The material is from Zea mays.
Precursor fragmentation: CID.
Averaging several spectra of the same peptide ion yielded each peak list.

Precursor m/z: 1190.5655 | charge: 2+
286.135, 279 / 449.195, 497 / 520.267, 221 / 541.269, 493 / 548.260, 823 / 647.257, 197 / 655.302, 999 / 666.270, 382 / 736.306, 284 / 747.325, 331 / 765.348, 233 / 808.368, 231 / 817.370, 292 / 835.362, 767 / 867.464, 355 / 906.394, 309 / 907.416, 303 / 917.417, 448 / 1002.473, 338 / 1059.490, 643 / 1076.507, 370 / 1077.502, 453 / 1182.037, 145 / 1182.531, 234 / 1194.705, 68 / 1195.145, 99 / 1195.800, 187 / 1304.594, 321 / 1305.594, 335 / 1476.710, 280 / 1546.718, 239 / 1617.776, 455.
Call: VYDAVSEAAGIYC(cam)NLVNEHGAK - probable
Chemical formula: C103H158N28O35S
Intensity explained: 65%
Cleavages seen: 9 of 21
Matched peaks: 655.30 (y6), 548.26 (b5), 835.36 (b8), 1059.49 (y20^2+), 449.20 (b4), 541.27 (y5), 1077.50 (b11 isotope), 1076.51 (b11), 867.46 (y8), 1305.59 (y11 isotope), 1304.59 (y11), 906.39 (b9), 817.37 (b8-H2O), 286.14 (int. DAV), 1182.53 (parent-NH3^2+ isotope), 520.27 (a5), 1182.04 (parent-NH3^2+)